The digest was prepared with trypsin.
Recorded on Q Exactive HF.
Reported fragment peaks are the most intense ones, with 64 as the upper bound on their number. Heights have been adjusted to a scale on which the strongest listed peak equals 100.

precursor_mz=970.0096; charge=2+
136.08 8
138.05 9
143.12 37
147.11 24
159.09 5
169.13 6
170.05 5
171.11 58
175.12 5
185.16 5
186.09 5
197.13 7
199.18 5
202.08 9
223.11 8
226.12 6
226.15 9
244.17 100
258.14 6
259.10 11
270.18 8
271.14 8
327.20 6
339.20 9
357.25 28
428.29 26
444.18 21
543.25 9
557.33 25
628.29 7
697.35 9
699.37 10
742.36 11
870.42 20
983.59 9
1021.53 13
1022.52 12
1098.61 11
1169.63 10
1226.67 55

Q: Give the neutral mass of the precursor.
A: Neutral mass: 1938.005 Da; formula: (m/z − 1.00728) × 2.

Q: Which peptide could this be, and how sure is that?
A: AVVGNSNAGADAELIEALPK
Conf.: high

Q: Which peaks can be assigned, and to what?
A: [(143.12, "a(2)"), (147.11, "y(1)"), (171.11, "b(2)"), (186.09, "int NA"), (202.08, "int NS"), (226.15, "y(2)-H2O"), (244.17, "y(2)"), (259.10, "int GNS"), (270.18, "b(3)"), (271.14, "int VGN"), (327.20, "b(4)"), (357.25, "y(3)"), (428.29, "y(4)"), (557.33, "y(5)"), (1098.61, "y(10)"), (1169.63, "y(11)"), (1226.67, "y(12)")]

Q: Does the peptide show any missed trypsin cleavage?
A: None.